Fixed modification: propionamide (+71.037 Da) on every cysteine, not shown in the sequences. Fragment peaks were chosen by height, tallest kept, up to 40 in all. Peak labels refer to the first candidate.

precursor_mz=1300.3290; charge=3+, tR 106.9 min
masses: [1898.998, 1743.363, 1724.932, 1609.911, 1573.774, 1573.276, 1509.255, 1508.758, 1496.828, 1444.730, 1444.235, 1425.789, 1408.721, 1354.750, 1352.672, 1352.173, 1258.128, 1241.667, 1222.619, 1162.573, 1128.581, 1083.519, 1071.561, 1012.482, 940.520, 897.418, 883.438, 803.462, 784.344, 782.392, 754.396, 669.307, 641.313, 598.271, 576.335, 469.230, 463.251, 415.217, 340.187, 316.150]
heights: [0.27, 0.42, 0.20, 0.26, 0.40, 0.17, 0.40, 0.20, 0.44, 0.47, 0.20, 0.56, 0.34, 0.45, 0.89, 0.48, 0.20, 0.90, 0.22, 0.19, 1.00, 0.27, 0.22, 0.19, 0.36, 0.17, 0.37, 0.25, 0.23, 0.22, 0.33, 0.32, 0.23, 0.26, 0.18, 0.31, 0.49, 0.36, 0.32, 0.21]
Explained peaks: y4 at 463.251, y5 at 576.335, y7 at 803.462, y8 at 940.520, y9 at 1071.561, y10 at 1128.581, y11 at 1241.667, y12 at 1354.750, y13 at 1425.789, y14 at 1496.828, y15 at 1609.911, y16 at 1724.932, y17 at 1898.998, y22^2+ at 1222.619, y23^2+ at 1258.128, y25^2+ at 1352.173, y26^2+ at 1408.721, y27^2+ at 1444.235, y28^2+ at 1508.758, y29^2+ at 1573.276, b4 at 415.217, b6 at 641.313, b7 at 754.396, b8 at 883.438, b9 at 1012.482, b10 at 1083.519, int. SLD at 316.150, int. PEL at 340.187, int. PELE at 469.230, int. PELEE at 598.271, int. PELEEA at 669.307, y25^2+ isotope at 1352.672, y27^2+ isotope at 1444.730, y28^2+ isotope at 1509.255, y29^2+ isotope at 1573.774
Suggested sequence: VSLDPELEEALTSASDTELCDLAAILGMHNLITNTK
Confidence: probable
Formula: C166H276N42O61S2 | Theoretical neutral mass: 3897.9228 Da | Precursor error: +10.9 ppm | Matched intensity: 91% | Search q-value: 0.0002 | Neutral mass: 3897.965 Da | Residues the ladder does not order: V1-D4, P5-E6, T12-S13, S15-L19, N30-L31, T33-K36

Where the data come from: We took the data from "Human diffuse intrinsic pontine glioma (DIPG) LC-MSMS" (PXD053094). Taxon: Homo sapiens. Sample conditions: material: anti-Flag immunoprecipitate from whole-cell lysate; extract: Flag affinity pull-down, SDS-PAGE gel bands. Proteolysis was carried out with trypsin. Data were collected with HCD fragmentation on Q Exactive HF.